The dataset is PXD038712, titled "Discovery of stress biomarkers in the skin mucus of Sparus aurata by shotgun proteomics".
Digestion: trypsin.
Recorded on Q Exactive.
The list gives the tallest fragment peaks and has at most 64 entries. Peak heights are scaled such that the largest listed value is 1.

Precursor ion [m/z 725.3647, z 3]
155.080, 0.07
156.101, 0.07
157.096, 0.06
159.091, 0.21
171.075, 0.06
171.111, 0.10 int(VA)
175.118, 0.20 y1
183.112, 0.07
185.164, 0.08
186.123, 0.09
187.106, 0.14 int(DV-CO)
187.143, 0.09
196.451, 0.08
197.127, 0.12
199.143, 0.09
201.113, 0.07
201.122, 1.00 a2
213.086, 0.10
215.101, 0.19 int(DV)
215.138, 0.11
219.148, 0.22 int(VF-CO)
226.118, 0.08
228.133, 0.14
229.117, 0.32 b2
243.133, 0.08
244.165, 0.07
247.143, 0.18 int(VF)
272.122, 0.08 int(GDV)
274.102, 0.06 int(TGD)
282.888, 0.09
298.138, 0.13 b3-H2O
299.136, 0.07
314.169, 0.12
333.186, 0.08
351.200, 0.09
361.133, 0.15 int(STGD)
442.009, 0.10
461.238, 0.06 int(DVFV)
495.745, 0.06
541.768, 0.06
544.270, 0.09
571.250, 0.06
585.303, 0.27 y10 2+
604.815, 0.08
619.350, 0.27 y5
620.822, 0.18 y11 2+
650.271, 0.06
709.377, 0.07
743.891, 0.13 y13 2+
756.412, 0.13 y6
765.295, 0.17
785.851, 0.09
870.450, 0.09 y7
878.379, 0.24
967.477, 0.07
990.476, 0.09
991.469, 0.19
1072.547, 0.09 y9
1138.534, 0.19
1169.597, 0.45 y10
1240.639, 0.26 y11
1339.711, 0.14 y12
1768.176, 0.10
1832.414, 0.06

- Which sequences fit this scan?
  DISTGDVFVAPTTNHPSLFR (99%)

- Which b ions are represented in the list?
  b2.